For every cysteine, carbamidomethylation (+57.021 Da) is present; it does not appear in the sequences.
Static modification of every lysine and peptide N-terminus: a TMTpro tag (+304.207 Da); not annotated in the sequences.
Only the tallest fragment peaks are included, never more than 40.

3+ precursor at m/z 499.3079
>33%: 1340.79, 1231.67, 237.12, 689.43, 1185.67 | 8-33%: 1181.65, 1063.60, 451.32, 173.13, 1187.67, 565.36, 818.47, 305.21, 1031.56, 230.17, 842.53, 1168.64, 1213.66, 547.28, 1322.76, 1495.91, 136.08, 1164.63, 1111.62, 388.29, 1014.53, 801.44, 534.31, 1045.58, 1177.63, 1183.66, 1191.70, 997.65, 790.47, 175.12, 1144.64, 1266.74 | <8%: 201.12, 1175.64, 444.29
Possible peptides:
1) RIDEINK 0.95
PTMs: only the fixed ones | Elemental formula: C53[13C]14H116N14[15N]4O19 | Monoisotopic mass: 1494.9015 Da | Mass error: +0.2 ppm | Bonds covered: 4 of 6 | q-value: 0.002 | Protein: Structural maintenance of chromosomes protein 1A (Smc1a, Q9CU62) | Location: 469-475 | Organism: Mus musculus | Observed mass: 1494.902 Da
Peak labels: tag ion (305.21), y1 (451.32), y2 (565.36), b3 (689.43), a4 (790.47), b4-17 (801.44), b4 (818.47), b6 (1045.58), parent (1495.91)

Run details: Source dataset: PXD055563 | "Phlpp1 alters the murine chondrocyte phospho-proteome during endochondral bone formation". The analysed material came from Mus musculus. The sample: material: chondrocytes; extract: total protein (unenriched); fraction: 05. Enzyme: trypsin. The data come from Orbitrap Fusion Lumos.